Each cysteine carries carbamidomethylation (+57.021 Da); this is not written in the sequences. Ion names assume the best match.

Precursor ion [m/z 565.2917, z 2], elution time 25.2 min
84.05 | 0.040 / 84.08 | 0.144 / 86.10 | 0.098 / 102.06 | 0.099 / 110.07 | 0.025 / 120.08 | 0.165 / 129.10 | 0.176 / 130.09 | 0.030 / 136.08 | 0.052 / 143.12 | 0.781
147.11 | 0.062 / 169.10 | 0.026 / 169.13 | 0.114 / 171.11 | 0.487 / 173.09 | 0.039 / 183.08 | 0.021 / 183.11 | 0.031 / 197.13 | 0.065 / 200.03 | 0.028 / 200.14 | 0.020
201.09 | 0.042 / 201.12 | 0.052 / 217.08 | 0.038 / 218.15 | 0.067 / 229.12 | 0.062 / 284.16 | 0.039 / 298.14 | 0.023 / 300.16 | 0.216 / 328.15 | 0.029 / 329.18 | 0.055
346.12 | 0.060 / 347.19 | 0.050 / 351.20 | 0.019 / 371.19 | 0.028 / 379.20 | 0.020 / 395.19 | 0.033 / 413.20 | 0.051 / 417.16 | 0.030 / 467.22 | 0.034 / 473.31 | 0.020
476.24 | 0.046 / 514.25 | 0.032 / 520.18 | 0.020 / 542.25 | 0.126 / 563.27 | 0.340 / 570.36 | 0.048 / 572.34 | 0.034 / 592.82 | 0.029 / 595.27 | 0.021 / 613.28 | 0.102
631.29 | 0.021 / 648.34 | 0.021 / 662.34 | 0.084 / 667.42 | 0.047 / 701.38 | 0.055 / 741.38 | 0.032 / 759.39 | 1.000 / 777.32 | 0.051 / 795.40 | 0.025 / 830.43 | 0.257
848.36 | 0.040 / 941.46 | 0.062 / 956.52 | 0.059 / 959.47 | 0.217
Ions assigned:
m/z 147.11: y1
m/z 218.15: y2
m/z 347.19: y3
m/z 476.24: y4
m/z 563.27: y5
m/z 662.34: y6
m/z 759.39: y7
m/z 830.43: y8
m/z 959.47: y9
m/z 171.11: b2
m/z 300.16: b3
m/z 371.19: b4
m/z 129.10: y1-H2O
m/z 130.09: y1-NH3
m/z 200.14: y2-H2O
m/z 201.12: y2-NH3
m/z 329.18: y3-H2O
m/z 741.38: y7-H2O
m/z 941.46: y9-H2O
m/z 143.12: a2
m/z 169.10: internal-AP
m/z 169.13: internal-PV-CO
m/z 173.09: internal-EA-CO
m/z 183.08: internal-EA-H2O
m/z 197.13: internal-PV
m/z 201.09: internal-EA
m/z 217.08: internal-SE
m/z 229.12: internal-VE
m/z 284.16: internal-PVS
m/z 298.14: internal-EAP
m/z 346.12: internal-SEE
m/z 413.20: internal-PVSE
m/z 417.16: internal-SEEA
m/z 542.25: internal-PVSEE
m/z 613.28: internal-PVSEEA
m/z 84.05: imm. E-H2O
m/z 84.08: imm. K-NH3
m/z 102.06: imm. E
Top hit: AVEAPVSEEAK (prob. 0.99)
Mods: none | Calculated monoisotopic mass: 1128.5663 Da | Bonds covered: 9 of 10 | Order taken from the database: A1-V2

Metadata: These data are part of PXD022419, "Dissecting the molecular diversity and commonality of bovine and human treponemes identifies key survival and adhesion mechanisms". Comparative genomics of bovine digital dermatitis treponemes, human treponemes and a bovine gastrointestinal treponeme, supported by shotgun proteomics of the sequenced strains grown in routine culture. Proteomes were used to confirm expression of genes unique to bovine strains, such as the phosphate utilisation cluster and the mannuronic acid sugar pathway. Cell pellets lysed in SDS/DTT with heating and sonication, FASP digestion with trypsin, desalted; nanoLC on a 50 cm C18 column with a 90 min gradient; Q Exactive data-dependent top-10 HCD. Sample details: organism: Treponema phagedenis; material: cell pellet. The protease used was trypsin. The spectra were recorded on Q Exactive.